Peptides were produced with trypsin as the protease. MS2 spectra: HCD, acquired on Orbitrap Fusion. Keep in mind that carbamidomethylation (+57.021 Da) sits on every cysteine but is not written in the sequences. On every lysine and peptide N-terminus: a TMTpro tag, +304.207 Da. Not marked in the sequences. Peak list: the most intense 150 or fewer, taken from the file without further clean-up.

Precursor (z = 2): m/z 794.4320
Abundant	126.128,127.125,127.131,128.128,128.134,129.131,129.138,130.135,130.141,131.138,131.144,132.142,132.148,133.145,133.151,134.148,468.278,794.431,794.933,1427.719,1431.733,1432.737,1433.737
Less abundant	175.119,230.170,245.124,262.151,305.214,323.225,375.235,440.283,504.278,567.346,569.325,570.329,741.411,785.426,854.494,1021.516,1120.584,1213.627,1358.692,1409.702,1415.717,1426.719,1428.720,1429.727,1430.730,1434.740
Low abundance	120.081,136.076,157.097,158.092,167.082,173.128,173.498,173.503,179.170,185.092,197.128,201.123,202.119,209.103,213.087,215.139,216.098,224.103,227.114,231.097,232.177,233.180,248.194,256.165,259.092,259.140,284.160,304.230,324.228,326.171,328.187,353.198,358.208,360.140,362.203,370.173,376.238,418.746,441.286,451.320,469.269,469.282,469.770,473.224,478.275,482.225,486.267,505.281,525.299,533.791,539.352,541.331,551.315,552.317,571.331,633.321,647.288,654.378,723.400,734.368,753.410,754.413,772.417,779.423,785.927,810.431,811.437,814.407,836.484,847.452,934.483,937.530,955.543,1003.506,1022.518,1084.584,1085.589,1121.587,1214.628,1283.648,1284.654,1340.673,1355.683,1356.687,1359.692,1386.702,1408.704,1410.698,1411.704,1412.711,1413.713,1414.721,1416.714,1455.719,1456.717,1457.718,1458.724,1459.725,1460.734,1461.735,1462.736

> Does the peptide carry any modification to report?
No, there is none to report.

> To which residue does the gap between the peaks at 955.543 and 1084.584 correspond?
Observed 129.041, residue mass 129.043, matched to glutamate (E).

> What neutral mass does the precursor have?
1586.849 Da, where the mass equals 2 times (m/z − 1.00728).

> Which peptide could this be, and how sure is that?
1) YVSSLTEEISR (prob. 99%)

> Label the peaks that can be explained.
mz,ion
126.128,reporter
127.125,reporter
127.131,reporter
128.128,reporter
128.134,reporter
129.131,reporter
129.138,reporter
130.135,reporter
130.141,reporter
131.138,reporter
131.144,reporter
132.142,reporter
132.148,reporter
133.145,reporter
133.151,reporter
134.148,reporter
136.076,immonium Y
158.092,y1-NH3
175.119,y1
245.124,y2-NH3
262.151,y2
305.214,whole tag
358.208,y3-NH3
360.140,internal TEE
375.235,y3
376.238,y3 M+1
440.283,a1
441.286,a1 M+1
468.278,b1
469.282,b1 M+1
473.224,internal LTEE
486.267,y4-H2O
504.278,y4
505.281,y4 M+1
539.352,a2
567.346,b2
633.321,y5
654.378,b3
723.400,b4-H2O
734.368,y6
741.411,b4
785.426,p-H2O 2+
785.927,p-H2O 2+ M+1
794.431,p 2+
794.933,p 2+ M+1
836.484,b5-H2O
847.452,y7
854.494,b5
934.483,y8
937.530,b6-H2O
955.543,b6
1003.506,y9-H2O
1021.516,y9
1022.518,y9 M+1
1084.584,b7
1085.589,b7 M+1
1120.584,y10
1121.587,y10 M+1
1213.627,b8
1214.628,b8 M+1

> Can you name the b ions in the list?
b1, b2, b3, b4, b5, b6, b7 and b8.

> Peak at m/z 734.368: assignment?
The peak at m/z 734.368 comes from y6, that is, the last 6 residues (TEEISR), charge 1+.

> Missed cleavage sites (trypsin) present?
No site was missed.